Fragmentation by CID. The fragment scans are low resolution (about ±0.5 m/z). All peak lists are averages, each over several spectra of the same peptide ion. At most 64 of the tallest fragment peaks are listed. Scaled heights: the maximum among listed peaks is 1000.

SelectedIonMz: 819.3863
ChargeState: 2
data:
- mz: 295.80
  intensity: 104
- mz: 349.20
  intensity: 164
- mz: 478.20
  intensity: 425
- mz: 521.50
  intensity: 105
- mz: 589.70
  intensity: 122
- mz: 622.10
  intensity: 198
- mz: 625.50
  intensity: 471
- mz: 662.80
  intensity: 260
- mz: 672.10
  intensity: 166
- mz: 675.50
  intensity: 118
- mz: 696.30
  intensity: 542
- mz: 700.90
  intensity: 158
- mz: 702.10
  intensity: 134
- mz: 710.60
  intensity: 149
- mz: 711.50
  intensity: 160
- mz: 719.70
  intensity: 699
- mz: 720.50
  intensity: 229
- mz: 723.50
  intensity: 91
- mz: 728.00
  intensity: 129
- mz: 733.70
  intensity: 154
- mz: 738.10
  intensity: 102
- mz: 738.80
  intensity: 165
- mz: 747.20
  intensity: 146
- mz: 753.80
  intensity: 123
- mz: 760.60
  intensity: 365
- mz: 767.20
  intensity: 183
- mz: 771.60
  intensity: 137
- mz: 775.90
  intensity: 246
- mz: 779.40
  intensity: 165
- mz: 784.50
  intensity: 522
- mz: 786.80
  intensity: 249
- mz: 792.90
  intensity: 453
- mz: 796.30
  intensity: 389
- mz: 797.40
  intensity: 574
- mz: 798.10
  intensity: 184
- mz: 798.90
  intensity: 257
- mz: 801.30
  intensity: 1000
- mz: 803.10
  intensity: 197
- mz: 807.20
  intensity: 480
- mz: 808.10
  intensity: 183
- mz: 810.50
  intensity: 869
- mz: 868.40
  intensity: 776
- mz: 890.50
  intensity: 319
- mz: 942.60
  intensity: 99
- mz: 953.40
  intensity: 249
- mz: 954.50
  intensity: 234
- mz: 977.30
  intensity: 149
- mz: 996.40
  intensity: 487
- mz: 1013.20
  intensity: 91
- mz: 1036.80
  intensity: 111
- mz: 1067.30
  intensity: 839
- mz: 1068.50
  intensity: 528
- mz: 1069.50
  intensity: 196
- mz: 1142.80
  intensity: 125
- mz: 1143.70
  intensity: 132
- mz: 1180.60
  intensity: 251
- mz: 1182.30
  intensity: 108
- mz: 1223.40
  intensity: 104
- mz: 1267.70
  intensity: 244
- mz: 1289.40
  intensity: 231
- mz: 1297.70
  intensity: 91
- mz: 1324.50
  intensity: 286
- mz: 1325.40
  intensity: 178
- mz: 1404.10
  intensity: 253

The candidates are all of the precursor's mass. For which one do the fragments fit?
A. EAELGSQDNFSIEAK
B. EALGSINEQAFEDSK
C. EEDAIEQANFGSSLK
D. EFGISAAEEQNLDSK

The answer is EALGSINEQAFEDSK, option B.

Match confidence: secure
Peak identities: 349.20 [y3 +DSK] | 478.20 [y4 +E] | 696.30 [y6 +AF] | 953.40 [y8 +EQ] | 1067.30 [y9 +N] | 1180.60 [y10 +I] | 1267.70 [y11 +S] | 1324.50 [y12 +G] | 662.80 [y12²⁺] | 719.70 [y13²⁺ +L] | 942.60 [b9] | 1289.40 [b12 +AFE] | 796.30 [b8-H2O] | 797.40 [b8-NH3] | 996.40 [b10-NH3] | 625.50 [y5 or y11-H2O²⁺] | 810.50 [p-H2O²⁺] | 1068.50 [y9 isotope] | 1325.40 [y12 isotope]